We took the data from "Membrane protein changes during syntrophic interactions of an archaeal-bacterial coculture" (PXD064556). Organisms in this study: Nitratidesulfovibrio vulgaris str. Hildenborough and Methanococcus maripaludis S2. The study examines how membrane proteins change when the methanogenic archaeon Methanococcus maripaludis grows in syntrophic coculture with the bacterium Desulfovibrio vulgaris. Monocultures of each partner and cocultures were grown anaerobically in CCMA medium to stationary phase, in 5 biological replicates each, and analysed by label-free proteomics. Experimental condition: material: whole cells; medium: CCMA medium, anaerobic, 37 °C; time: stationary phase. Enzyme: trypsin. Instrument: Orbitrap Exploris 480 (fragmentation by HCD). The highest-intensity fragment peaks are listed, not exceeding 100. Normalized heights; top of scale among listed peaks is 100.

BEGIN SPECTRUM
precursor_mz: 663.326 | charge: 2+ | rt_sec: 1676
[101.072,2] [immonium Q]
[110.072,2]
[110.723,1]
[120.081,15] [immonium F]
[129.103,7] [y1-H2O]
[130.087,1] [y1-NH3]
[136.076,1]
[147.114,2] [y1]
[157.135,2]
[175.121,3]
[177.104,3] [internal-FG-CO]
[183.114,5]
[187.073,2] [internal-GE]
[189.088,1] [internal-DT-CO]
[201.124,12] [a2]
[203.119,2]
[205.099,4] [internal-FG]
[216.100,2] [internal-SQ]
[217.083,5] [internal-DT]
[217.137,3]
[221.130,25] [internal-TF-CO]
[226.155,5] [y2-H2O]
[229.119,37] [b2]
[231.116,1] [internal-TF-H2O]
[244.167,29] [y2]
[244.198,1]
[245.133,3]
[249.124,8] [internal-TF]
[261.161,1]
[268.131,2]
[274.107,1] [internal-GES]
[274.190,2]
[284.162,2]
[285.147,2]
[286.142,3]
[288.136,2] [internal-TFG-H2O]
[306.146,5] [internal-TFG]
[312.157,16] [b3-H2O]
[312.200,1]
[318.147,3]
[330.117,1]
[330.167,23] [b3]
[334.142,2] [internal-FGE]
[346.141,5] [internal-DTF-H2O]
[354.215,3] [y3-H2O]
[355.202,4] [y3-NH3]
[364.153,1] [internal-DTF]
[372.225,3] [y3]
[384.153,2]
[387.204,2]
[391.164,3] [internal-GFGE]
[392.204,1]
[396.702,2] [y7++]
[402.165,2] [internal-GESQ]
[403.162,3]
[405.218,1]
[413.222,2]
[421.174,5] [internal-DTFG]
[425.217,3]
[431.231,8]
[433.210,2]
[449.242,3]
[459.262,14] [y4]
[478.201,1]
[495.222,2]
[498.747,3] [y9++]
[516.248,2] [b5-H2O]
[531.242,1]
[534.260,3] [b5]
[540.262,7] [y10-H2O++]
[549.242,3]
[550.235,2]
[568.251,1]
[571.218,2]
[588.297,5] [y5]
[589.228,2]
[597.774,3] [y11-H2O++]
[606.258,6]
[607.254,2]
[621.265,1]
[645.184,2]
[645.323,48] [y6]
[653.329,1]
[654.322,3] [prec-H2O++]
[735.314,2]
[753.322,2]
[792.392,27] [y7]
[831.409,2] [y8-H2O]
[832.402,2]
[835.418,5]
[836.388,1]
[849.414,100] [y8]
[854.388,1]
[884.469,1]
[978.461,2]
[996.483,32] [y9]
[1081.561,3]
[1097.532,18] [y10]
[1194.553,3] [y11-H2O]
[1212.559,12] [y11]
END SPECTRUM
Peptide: LDTFGFGESQPK
Chance of being right: 99%
Modified residues: none
Elemental formula: C60H88N14O20
Theoretical neutral mass: 1324.6299 Da
Backbone bonds with an ion: 11 of 11
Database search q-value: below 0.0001
Species: Nitratidesulfovibrio vulgaris
Precursor neutral mass: 1324.637 Da
Order taken from the database: none